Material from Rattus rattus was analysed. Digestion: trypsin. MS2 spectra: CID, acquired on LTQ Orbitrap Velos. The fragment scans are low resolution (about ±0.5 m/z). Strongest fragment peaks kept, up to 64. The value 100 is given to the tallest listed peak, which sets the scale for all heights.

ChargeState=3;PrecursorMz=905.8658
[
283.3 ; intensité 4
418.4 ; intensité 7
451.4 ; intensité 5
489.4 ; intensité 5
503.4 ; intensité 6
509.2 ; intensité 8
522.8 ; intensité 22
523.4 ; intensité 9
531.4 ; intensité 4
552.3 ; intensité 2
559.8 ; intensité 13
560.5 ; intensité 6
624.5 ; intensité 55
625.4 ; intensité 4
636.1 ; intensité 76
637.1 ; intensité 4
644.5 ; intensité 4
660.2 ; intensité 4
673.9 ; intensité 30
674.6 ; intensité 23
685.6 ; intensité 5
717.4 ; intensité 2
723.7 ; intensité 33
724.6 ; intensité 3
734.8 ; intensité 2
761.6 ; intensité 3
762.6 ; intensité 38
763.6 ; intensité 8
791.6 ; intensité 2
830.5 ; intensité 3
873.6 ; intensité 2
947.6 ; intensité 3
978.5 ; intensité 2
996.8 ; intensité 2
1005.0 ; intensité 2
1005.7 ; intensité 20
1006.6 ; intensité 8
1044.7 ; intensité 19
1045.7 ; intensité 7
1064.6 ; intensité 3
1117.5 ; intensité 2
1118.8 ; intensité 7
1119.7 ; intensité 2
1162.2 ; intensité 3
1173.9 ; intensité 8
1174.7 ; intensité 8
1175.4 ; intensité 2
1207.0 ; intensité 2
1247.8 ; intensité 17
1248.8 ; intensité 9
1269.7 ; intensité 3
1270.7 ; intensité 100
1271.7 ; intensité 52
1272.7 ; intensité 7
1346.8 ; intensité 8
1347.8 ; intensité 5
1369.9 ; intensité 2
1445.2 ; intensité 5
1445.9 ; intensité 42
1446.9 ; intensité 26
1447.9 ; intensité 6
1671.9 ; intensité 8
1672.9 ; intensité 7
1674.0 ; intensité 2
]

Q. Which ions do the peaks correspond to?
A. {"y1": 451.4, "y2": 552.3, "y4": 762.6, "y6": 947.6, "y7": 1044.7, "y7 2+": 522.8, "y9": 1270.7, "y9 2+": 636.1, "y10": 1369.9, "y10 2+": 685.6, "b1": 418.4, "b2": 531.4, "b3": 644.5, "b4": 791.6, "b6": 1005.7, "b7": 1118.8, "b7 2+": 559.8, "b8": 1247.8, "b8 2+": 624.5, "b9": 1346.8, "b9 2+": 673.9, "b10": 1445.9, "b10 2+": 723.7, "b12": 1671.9, "y4 isotope": 763.6, "b6 isotope": 1006.6, "y7 isotope": 1045.7, "b7 isotope": 1119.7, "b8 isotope": 1248.8, "y9 isotope": 1271.7, "b9 isotope": 1347.8, "b10 isotope": 1446.9, "b12 isotope": 1672.9}

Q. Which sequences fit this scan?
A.
* [+304.2054]-ILIM[+15.9949]DVIEVVPEPGQPLTK[+304.2054] | 0.99